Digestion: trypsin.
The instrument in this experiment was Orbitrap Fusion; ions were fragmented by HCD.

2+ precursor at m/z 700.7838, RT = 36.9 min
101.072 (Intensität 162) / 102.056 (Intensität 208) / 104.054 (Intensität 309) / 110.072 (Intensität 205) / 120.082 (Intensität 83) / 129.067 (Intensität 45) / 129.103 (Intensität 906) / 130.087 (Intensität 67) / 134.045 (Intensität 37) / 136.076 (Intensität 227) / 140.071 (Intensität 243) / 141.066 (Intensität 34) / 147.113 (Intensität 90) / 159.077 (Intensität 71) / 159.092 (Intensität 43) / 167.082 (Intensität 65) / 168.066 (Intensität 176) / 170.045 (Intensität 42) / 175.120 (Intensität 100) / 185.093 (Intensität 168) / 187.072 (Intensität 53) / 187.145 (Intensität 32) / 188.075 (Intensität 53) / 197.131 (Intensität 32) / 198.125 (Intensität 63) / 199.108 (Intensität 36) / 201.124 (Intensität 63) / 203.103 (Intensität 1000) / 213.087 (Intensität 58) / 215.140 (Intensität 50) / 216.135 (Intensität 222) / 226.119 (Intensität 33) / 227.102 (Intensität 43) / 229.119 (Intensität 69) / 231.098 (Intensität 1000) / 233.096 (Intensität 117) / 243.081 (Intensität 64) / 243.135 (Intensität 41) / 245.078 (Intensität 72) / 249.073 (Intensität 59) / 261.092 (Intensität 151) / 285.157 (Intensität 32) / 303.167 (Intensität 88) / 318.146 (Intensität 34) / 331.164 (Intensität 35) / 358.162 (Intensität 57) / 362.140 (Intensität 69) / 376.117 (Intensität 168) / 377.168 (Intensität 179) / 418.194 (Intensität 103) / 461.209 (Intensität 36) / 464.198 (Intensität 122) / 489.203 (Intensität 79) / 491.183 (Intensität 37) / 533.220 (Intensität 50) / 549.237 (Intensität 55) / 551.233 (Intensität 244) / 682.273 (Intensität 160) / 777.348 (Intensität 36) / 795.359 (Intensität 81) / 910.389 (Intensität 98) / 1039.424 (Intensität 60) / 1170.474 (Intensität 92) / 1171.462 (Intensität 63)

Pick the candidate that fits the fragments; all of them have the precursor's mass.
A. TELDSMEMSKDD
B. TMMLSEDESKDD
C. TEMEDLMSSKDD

Selected: C, TEMEDLMSSKDD.

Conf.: 99%
Annotation:
* 231.098 = b2
* 203.103 = a2
* 104.054 = immonium M
* 551.233 = y5
* 216.135 = internal SK
* 102.056 = immonium E
* 377.168 = y3
* 376.117 = internal MED
* 682.273 = y6
* 261.092 = internal EM
* 464.198 = y4
* 233.096 = internal EM-CO
* 418.194 = internal SSKD
* 910.389 = y8
* 1170.474 = y10
* 303.167 = internal SSK
* 795.359 = y7
* 489.203 = internal MEDL
* 245.078 = internal ED
* 362.140 = b3
* 229.119 = internal DL
* 243.081 = internal EM-H2O
* 201.124 = internal DL-CO
* 198.125 = internal SK-H2O
* 1039.424 = y9
* 249.073 = y2
* 213.087 = b2-H2O
* 358.162 = internal EDL
* 533.220 = y5-H2O
* 134.045 = y1
* 491.183 = b4
* 777.348 = y7-H2O
* 331.164 = internal SKD
* 285.157 = internal SSK-H2O